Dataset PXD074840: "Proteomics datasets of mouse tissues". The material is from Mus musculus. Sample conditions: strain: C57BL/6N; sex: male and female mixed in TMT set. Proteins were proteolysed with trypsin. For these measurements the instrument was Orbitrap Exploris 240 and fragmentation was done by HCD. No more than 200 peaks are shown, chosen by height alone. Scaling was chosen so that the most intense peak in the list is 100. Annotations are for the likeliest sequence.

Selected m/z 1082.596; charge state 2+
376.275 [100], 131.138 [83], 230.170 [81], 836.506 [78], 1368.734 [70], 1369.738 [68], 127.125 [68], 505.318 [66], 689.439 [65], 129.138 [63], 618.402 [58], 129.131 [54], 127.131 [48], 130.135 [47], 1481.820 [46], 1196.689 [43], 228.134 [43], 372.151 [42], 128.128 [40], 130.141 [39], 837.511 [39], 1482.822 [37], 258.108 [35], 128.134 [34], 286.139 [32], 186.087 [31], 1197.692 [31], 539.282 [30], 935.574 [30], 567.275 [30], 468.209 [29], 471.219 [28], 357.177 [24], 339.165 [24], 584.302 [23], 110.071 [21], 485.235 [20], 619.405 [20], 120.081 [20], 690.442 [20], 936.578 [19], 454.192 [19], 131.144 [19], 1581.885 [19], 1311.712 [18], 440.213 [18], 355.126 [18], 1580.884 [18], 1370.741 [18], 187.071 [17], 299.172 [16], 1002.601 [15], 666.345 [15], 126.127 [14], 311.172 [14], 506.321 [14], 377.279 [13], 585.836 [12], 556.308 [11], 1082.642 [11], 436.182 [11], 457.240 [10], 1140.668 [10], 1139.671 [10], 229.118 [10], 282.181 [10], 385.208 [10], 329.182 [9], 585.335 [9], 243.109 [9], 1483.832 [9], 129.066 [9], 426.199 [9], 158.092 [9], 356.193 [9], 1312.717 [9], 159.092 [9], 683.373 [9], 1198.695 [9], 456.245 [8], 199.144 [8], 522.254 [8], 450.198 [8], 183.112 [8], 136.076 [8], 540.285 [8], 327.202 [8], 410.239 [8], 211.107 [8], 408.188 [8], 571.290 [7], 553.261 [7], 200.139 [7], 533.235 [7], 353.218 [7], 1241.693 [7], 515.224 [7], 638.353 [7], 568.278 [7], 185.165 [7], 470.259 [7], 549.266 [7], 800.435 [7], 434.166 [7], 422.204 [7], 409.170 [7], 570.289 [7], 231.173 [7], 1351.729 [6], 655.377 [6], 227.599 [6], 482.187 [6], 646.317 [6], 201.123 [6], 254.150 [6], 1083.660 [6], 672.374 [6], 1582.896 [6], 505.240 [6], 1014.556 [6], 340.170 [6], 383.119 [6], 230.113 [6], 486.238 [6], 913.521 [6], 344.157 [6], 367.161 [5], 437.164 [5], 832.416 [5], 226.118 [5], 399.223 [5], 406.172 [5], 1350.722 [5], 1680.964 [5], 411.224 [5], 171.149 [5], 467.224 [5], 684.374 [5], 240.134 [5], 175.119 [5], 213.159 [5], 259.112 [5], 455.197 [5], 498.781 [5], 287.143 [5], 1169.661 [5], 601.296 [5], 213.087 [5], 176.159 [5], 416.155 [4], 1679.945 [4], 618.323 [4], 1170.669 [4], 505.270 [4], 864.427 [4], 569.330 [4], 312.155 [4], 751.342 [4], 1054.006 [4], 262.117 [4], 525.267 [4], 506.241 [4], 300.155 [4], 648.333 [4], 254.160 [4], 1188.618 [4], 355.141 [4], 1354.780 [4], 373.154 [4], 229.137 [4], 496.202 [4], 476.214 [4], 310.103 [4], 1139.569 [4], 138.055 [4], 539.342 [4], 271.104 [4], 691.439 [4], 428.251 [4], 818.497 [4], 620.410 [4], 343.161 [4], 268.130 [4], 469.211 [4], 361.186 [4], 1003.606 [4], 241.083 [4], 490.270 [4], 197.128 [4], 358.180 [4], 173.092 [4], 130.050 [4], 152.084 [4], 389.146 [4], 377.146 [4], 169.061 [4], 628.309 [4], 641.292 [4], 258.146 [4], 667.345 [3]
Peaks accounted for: y1 376.275, reporter 131.138, intact tag 230.170, y5 836.506, y11 1368.734, y11 13C 1369.738, reporter 127.125, y2 505.318, y4 689.439, reporter 129.138, y3 618.402, reporter 129.131, reporter 127.131, reporter 130.135, y12 1481.820, y9 1196.689, b2 228.134, NAGE internal 372.151, reporter 128.128, reporter 130.141, y5 13C 837.511, y12 13C 1482.822, AGE internal 258.108, reporter 128.134, GEV internal 286.139, NA internal 186.087, y9 13C 1197.692, y6 935.574, b6-NH3 567.275, b5-NH3 468.209, AGEV internal 357.177, b4-NH3 339.165, b6 584.302, b5 485.235, y3 13C 619.405, immonium F 120.081, y4 13C 690.442, y6 13C 936.578, reporter 131.144, y13 13C 1581.885, y10 1311.712, y13 1580.884, y11 13C2 1370.741, GE internal 187.071, b3 299.172, b7-NH3 666.345, reporter 126.127, y2 13C 506.321, y1 13C 377.279, a6 556.308, a5 457.240, y8 13C 1140.668, y8 1139.671, EV internal 229.118, GEVV internal 385.208, NAG internal 243.109, y12 13C2 1483.832, AG internal 129.066, NA-CO internal 158.092, b4 356.193, y10 13C 1312.717, b7 683.373, y9 13C2 1198.695, VV internal 199.144, b2-NH3 211.107, a2 200.139, b6-NH3 13C 568.278, VI-CO internal 185.165, intact tag 13C 231.173, y11-H2O 13C 1351.729, a7 655.377, EV-CO internal 201.123, y13 13C2 1582.896, b4-NH3 13C 340.170, b5 13C 486.238, y11-H2O 1350.722, VV-CO internal 171.149, b5-H2O 467.224, b7 13C 684.374, VI internal 213.159, AGE internal 13C 259.112, GEV internal 13C 287.143, y14 1679.945, GGF internal 262.117, NAGE internal 13C 373.154, b2 13C 229.137, y5-H2O 818.497, y3 13C2 620.410, IGDG internal 343.161, GEV-H2O internal 268.130, b5-NH3 13C 469.211, GGFV internal 361.186, AGEV internal 13C 358.180, DGGF internal 377.146, GE-H2O internal 169.061, b7-NH3 13C 667.345
What it could be:
* LNAGEVVIGDGGFVFALEK[TMT6plex]	secure
Calculated monoisotopic mass: 2163.1779 Da; Explained intensity: 75%; Cleavages seen: 16 of 18; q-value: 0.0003; Precursor neutral mass: 2163.177 Da